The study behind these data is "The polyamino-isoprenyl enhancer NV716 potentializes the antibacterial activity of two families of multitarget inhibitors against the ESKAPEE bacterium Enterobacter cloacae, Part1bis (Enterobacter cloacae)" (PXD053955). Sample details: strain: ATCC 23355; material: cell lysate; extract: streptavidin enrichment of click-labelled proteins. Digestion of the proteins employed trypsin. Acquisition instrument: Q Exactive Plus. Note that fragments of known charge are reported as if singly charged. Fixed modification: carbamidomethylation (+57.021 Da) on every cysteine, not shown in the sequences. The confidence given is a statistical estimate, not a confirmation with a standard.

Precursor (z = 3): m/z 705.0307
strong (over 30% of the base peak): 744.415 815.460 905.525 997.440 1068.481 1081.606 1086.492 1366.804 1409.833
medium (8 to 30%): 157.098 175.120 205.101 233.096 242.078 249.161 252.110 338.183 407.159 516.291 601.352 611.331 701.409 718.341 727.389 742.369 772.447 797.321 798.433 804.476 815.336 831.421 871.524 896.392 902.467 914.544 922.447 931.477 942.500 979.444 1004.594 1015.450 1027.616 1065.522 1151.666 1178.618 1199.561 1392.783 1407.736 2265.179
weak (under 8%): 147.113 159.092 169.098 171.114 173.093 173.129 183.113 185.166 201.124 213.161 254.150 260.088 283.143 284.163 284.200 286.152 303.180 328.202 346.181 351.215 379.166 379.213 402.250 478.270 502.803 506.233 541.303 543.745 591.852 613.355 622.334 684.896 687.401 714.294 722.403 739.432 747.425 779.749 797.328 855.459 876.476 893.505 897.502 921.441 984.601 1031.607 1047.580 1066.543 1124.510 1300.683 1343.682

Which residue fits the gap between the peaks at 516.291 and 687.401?
Delta = 171.110; match: lysine (K) with carbamylation (residue mass 171.101).

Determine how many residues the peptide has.
Its length is 19 residues.

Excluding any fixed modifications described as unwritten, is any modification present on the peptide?
Yes, the peptide is modified: carbamylation on K15.

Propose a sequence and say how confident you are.
HNPDSYTVTALVAGK[+43.0058]NVQR (90%)

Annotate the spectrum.
| m/z | ion |
|---|---|
| 175.12 | y1 |
| 303.18 | y2 |
| 402.25 | y3 |
| 516.29 | y4 |
| 687.40 | y5 |
| 744.42 | y6 |
| 815.46 | y7 |
| 1027.62 | y9 |
| 931.48 | y17^2 |
| 252.11 | b2 |
| 714.29 | b6 |
| 815.34 | b7 |
| 1015.45 | b9 |
| 1086.49 | b10 |
| 543.75 | b10^2 |
| 1199.56 | b11 |
| 286.15 | y2-NH3 |
| 727.39 | y6-NH3 |
| 798.43 | y7-NH3 |
| 897.50 | y8-NH3 |
| 1081.61 | y10-NH3 |
| 541.30 | y10-NH3^2 |
| 797.32 | b7-H2O |
| 896.39 | b8-H2O |
| 997.44 | b9-H2O |
| 1068.48 | b10-H2O |
| 171.11 | int. VA |
| 173.09 | int. TA |
| 173.13 | int. TV-CO |
| 183.11 | int. TV-H2O |
| 185.17 | int. LV-CO |
| 201.12 | int. TV |
| 213.16 | int. LV |
| 284.20 | int. ALV |

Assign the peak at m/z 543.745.
Peak m/z 543.745 -> b10^2: the first 10 residues (HNPDSYTVTA), charge 2+.

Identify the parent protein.
1-deoxy-D-xylulose 5-phosphate reductoisomerase (ispC, A0A7H8U8R1), residues 23 to 41.